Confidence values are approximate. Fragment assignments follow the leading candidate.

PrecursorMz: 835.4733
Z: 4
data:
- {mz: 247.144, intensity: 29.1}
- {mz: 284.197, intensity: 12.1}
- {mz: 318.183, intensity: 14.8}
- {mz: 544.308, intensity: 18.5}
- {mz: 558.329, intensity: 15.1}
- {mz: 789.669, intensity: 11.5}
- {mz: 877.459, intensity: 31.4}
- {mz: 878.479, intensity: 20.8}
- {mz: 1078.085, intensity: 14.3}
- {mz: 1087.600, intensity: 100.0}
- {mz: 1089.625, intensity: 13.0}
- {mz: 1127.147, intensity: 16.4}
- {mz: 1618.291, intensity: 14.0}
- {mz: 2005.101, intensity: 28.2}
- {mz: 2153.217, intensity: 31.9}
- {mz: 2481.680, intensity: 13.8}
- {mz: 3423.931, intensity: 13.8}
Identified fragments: 247.144 is b2; 284.197 is internal VAL; 318.183 is b3; 544.308 is y10++; 877.459 is y8; 1087.600 is y10; 2005.101 is y18; 2153.217 is b20
Top hit: FVALADHLGLLIATVYREGLVPLATKEETAK (prob. 60%)
Precursor neutral mass: 3337.864 Da

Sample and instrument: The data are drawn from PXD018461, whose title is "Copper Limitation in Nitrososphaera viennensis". Species sampled: Nitrososphaera viennensis EN76. Recorded for this sample: strain: EN76; material: cells; treatment: copper limitation (TETA chelator); time: 13 days; extract: TRIzol protein extract. Proteins were cut into peptides with trypsin. The instrument in this experiment was Q Exactive Plus. Peaks come from MaxQuant's processed lists, in which most multiply charged fragments are given as 1+.